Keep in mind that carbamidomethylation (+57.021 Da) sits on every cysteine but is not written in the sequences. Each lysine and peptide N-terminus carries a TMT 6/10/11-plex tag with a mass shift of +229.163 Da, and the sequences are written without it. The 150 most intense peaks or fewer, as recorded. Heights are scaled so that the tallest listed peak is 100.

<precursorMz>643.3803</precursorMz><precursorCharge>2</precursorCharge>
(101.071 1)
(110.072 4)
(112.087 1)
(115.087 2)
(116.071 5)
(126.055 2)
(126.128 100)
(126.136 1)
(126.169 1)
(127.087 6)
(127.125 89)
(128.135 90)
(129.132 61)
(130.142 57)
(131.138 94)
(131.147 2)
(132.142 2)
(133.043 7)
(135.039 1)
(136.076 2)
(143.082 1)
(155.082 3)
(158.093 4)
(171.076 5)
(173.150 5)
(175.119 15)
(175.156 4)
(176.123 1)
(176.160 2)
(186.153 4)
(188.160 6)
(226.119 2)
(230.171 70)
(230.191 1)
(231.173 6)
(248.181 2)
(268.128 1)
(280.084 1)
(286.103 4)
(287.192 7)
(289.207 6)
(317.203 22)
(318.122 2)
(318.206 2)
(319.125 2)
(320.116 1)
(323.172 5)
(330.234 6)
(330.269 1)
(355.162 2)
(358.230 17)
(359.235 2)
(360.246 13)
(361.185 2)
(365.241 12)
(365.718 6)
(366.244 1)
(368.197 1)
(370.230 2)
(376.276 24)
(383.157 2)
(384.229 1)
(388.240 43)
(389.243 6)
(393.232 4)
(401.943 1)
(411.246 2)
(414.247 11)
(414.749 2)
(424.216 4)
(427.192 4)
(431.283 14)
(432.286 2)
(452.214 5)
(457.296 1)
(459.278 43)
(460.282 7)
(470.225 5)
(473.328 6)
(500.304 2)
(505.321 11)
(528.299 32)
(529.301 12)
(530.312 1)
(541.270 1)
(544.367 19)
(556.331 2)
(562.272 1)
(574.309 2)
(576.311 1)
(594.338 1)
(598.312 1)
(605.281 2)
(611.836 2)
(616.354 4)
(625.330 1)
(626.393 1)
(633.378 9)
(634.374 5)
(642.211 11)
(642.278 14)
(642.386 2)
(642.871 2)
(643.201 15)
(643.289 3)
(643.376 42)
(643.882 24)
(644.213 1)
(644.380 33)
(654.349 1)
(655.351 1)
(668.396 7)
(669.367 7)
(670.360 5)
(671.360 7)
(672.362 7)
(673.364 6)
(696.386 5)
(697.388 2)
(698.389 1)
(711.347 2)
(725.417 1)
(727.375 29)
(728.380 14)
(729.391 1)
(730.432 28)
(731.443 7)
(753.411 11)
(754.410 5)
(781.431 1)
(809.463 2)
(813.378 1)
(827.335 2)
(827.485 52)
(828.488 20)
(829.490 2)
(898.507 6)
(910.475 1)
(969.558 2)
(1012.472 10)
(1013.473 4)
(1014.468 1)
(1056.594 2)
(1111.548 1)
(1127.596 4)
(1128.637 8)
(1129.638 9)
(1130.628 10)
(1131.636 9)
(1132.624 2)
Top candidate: SAAPPQEK [firm]
Molecular formula: C51[13C]8H98N12[15N]2O17
Theoretical neutral mass: 1284.7443 Da
Intensity explained: 67%
Backbone bonds with an ion: 7 of 7
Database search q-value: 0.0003
Measured neutral mass: 1284.746 Da
Residues whose order the peaks leave open: none
Annotation:
mz,ion
101.071,immonium Q
115.087,internal-AA-CO
126.128,tag reporter
126.136,tag reporter
127.125,tag reporter
128.135,tag reporter
129.132,tag reporter
130.142,tag reporter
131.138,tag reporter
131.147,tag reporter
132.142,tag reporter+i
143.082,internal-AA
226.119,internal-PQ
230.171,whole tag
231.173,whole tag+i
289.207,a1
317.203,b1
318.206,b1+i
323.172,internal-PPQ
355.162,internal-PQE
360.246,a2
365.718,y4^2
370.230,b2-H2O
376.276,y1
388.240,b2
389.243,b2+i
414.247,y5^2
414.749,y5^2+i
431.283,a3
432.286,a3+i
452.214,internal-PPQE
459.278,b3
460.282,b3+i
505.321,y2
556.331,b4
616.354,y3-NH3
633.378,y3
643.376,precursor^2
643.882,precursor^2+i
644.380,precursor^2+2i
730.432,y4
827.485,y5
828.488,y5+i
829.490,y5+2i
969.558,y7

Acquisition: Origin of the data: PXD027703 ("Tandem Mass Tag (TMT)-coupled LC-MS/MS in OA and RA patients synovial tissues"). Material from Homo sapiens was analysed. Quantitative proteomics comparing synovial tissue from rheumatoid arthritis and osteoarthritis patients undergoing joint replacement. Patient samples were pooled into three groups per disease, TMT-labelled, combined into one multiplex and fractionated by high pH reversed phase; each run is one fraction of the mixed sample. Sample conditions: run type: fraction series; material: synovial tissue; mixed groups: rheumatoid arthritis pools and osteoarthritis pools; extract: high pH reversed-phase peptide fraction. Digestion was done with trypsin. The instrument in this experiment was Q Exactive; ions were fragmented by HCD.